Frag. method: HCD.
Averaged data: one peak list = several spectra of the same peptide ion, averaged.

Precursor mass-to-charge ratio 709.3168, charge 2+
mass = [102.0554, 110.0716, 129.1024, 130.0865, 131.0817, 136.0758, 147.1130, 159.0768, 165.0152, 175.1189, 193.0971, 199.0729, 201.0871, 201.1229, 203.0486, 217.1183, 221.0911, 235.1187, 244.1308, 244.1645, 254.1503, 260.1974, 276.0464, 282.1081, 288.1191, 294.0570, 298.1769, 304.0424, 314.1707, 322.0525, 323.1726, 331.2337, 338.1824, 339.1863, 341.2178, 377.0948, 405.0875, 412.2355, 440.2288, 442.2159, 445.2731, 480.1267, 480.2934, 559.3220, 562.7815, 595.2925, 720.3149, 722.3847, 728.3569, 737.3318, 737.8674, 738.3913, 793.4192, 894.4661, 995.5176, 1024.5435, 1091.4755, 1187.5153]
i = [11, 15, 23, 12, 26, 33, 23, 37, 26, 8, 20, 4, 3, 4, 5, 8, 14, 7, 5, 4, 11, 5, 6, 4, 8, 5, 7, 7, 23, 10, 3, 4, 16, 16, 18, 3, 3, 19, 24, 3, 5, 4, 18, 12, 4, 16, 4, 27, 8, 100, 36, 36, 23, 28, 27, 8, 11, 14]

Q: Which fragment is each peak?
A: 102.0554 imm. E; 129.1024 y(1)-H2O; 130.0865 y(1)-NH3; 131.0817 a(2); 136.0758 imm. Y; 147.1130 y(1); 159.0768 b(2); 260.1974 y(2); 288.1191 b(3); 331.2337 y(3); 445.2731 y(4); 559.3220 y(5); 722.3847 y(6); 793.4192 y(7); 894.4661 y(8); 995.5176 y(9)

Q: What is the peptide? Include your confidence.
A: SAEC[Dioxidation]TTAYNNALK (prob. 0.99)

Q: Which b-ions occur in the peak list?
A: b2 and b3.

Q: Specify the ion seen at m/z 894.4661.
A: The peak at m/z 894.4661 is assigned to y(8), which represents the last 8 residues (TAYNNALK), charge 1+.

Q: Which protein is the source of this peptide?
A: UPF0441 protein YgiB (ygiB, P0ADT2), residues 61 to 73.